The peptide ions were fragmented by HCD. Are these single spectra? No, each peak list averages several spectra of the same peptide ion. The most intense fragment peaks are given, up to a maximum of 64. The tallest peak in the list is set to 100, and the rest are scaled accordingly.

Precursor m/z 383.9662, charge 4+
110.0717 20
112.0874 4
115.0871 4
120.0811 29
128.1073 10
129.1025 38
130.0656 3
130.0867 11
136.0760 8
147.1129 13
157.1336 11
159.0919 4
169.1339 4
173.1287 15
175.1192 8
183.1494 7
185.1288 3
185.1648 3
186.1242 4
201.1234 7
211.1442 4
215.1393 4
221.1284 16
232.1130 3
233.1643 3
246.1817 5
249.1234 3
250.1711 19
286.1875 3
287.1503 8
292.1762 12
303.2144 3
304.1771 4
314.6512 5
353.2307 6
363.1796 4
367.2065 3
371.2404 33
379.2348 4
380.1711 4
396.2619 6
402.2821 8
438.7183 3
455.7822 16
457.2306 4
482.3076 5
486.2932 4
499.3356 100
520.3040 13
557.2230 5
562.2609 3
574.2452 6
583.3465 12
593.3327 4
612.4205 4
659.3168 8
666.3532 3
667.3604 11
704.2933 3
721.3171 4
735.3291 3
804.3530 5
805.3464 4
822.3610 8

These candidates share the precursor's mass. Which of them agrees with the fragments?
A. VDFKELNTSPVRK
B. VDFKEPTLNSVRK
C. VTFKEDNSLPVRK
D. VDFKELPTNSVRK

(C)

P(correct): 99%
What each peak is:
  112.0874 immonium R-NH3
  120.0811 immonium F
  129.1025 y1-H2O
  130.0867 y1-NH3
  147.1129 y1
  173.1287 a2
  201.1234 b2
  250.1711 y4 2+
  286.1875 y2-NH3
  303.2144 y2
  353.2307 internal-PVR
  402.2821 y3
  482.3076 y4-NH3
  499.3356 y4
  593.3327 y10 2+
  612.4205 y5